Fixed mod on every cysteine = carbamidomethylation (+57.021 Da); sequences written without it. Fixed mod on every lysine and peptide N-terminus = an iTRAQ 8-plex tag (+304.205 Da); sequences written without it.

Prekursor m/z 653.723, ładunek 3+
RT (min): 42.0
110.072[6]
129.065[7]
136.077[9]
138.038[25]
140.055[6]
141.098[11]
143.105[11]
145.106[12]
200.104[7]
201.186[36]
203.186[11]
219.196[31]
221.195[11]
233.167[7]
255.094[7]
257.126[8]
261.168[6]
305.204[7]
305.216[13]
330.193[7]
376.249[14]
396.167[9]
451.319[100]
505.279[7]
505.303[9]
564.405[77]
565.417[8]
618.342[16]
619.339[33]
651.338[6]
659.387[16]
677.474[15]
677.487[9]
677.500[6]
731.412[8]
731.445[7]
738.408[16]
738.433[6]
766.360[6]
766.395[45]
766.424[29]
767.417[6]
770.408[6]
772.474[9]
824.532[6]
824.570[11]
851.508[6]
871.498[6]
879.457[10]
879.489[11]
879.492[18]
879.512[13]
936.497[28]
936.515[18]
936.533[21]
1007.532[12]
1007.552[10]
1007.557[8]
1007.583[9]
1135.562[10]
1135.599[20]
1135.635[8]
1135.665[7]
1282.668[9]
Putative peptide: AEGGFLGAQFILK
Estimated probability: 0.99
Explained intensity: 42%
Cleavages seen: 10 of 12
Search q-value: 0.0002
Observed mass: 1958.147 Da
Order not shown by the fragments: E2-G4
Identified fragments: 257.126 [int GAQ], 305.216 [cleaved tag], 376.249 [b1], 451.319 [y1], 564.405 [y2], 619.339 [b4], 677.487 [y3], 738.408 [a5], 766.395 [b5], 824.570 [y4], 879.489 [b6], 936.515 [b7], 1007.552 [b8], 1135.599 [b9], 1282.668 [b10]

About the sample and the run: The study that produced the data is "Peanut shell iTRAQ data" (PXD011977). The sample comes from Arachis hypogaea. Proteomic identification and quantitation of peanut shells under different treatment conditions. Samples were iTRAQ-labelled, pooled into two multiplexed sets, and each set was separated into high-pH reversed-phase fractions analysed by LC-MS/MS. Sample details: run type: fraction series; material: shell; extract: high-pH reversed-phase peptide fraction; itraq channels: mixed treatment conditions. Protease for the digest: trypsin. The measurements were made on TripleTOF 5600.